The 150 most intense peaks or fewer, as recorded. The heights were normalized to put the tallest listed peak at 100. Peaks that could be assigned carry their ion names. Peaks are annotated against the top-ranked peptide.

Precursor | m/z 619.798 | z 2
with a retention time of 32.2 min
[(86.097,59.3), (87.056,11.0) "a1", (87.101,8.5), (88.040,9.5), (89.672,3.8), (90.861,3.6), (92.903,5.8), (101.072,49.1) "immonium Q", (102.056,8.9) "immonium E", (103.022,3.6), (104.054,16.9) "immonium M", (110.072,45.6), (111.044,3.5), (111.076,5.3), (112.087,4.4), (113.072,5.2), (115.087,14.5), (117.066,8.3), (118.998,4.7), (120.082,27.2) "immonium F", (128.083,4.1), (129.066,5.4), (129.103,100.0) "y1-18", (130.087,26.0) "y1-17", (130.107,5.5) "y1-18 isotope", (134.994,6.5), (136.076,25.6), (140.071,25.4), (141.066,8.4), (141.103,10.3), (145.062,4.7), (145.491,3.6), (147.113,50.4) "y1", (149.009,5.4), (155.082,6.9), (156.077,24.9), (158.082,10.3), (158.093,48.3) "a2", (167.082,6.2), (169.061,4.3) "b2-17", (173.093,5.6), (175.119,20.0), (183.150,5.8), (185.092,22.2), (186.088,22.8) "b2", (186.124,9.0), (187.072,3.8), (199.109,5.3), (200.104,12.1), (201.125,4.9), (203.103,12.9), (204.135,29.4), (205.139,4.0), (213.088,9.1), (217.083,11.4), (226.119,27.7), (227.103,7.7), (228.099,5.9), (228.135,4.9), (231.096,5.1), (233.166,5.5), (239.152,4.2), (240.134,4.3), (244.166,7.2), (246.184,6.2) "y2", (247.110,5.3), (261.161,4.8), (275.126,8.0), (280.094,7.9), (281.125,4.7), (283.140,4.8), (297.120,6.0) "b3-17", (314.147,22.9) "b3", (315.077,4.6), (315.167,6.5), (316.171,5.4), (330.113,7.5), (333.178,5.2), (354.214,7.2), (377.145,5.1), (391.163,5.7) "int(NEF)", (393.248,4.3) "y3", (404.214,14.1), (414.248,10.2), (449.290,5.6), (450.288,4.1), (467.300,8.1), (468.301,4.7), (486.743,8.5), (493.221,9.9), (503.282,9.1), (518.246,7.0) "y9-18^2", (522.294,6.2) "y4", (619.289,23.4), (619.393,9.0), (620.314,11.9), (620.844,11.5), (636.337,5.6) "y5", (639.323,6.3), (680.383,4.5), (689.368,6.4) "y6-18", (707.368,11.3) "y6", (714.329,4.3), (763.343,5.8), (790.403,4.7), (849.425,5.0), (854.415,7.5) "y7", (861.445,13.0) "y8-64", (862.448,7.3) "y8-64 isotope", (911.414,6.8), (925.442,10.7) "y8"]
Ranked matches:
#1 NAQAM(+15.99)ANEFVK [99%]
PTMs: oxidation on M5
Elemental formula: C52H83N15O18S
Intensity explained: 38%
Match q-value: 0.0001
Protein: Serine hydroxymethyltransferase (glyA, A0A2C9CE24)
Observed mass: 1237.581 Da

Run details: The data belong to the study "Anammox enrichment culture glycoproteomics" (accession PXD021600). Species listed for the study: Candidatus Kuenenia stuttgartensis and Candidatus Brocadia sapporoensis. Recorded for this sample: material: enrichment culture biomass. For digestion, trypsin was used. The spectra come from Q Exactive, and fragmentation was by HCD.